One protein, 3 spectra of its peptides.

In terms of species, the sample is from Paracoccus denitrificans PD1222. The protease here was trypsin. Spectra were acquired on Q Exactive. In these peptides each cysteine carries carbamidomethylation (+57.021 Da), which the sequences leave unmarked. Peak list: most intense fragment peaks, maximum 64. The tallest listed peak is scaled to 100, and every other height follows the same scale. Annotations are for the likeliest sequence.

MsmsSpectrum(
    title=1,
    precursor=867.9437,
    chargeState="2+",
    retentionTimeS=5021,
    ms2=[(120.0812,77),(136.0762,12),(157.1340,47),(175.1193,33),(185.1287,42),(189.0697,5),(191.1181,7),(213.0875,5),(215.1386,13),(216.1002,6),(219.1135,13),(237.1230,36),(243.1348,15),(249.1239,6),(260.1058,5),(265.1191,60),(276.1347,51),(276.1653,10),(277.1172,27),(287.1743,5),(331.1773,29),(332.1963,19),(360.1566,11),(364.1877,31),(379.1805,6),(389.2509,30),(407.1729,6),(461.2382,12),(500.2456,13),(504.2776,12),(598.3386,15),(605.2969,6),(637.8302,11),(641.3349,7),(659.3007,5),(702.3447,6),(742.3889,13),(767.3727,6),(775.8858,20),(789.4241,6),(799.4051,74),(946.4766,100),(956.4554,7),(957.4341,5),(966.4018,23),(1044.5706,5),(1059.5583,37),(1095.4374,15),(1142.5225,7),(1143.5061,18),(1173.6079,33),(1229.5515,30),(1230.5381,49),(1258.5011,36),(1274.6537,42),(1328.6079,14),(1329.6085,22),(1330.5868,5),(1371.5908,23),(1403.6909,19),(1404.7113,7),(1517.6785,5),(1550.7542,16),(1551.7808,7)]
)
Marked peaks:
y1 175.1193
y2 276.1653
y3 389.2509
y4 504.2776
y5 641.3349
y6 742.3889
y7 799.4051
y8 946.4766
y9 1059.5583
y10 1173.6079
y11 1274.6537
y11^2+ 637.8302
y12 1403.6909
y12^2+ 702.3447
y13 1550.7542
y13^2+ 775.8858
b2 185.1287
b3 332.1963
b4 461.2382
b7 789.4241
y13-17^2+ 767.3727
b6-17 659.3007
b12-18 1328.6079
b12-17 1329.6085
a2 157.1340
int(LT) 215.1386
int(TN) 216.1002
int(FE-28) 249.1239
int(FE) 277.1172
F immonium 120.0812
Best hit: AIFETNLFGTHDLTR
Reliability: high
Other candidates: -

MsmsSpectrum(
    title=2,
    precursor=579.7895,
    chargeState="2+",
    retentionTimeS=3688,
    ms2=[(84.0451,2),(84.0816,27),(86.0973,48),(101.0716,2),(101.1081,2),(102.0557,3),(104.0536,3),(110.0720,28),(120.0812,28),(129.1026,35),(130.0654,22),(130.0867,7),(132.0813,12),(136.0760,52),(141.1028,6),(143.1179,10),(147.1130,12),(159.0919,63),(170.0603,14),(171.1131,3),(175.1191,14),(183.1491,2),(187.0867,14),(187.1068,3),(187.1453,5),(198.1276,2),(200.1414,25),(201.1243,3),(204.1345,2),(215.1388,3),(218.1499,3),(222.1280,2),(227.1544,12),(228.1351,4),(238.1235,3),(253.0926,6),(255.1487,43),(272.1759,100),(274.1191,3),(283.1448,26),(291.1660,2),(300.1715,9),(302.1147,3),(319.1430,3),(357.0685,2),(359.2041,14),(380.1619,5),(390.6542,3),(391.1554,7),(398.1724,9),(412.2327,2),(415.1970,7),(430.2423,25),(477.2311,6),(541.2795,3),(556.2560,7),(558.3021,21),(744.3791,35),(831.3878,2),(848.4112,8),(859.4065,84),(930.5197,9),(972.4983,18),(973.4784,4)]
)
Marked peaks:
y1 175.1191
y2 272.1759
y3 359.2041
y4 430.2423
y5 558.3021
y6 744.3791
y7 859.4065
y8 972.4983
b2 300.1715
b3 415.1970
y2-17 255.1487
y4-18 412.2327
y5-17 541.2795
int(DW-28) 274.1191
int(DW) 302.1147
Q-17 immonium 84.0451
L/I immonium 86.0973
Q immonium 101.0716
W immonium 159.0919
Best hit: WIDWQASPR
Reliability: high
Other candidates: -

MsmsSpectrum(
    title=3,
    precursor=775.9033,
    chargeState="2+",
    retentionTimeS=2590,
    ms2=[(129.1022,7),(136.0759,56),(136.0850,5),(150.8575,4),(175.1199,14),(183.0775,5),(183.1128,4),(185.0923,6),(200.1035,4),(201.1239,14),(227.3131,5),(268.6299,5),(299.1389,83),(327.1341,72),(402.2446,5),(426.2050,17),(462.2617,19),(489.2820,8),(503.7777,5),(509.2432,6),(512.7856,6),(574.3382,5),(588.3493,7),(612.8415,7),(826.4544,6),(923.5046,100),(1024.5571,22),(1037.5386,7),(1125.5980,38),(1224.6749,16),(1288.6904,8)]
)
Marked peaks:
y1 175.1199
y4 402.2446
y5 489.2820
y6 588.3493
y8 826.4544
y9 923.5046
y9^2+ 462.2617
y10 1024.5571
y10^2+ 512.7856
y11 1125.5980
y12 1224.6749
y12^2+ 612.8415
b2 327.1341
b3 426.2050
y10-18^2+ 503.7777
b4-18 509.2432
a2 299.1389
int(VT-18) 183.1128
int(VT) 201.1239
Y immonium 136.0759
Best hit: YYVTTPTHVSGIGR
Reliability: high
Other candidates: -

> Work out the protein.
Short-chain dehydrogenase/reductase SDR (Pden_2547, A1B540).

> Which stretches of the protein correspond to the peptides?
AIFETNLFGTHDLTR (97-111), WIDWQASPR (190-198), YYVTTPTHVSGIGR (244-257).

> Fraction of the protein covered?
Coverage = 38/272 residues = 14%.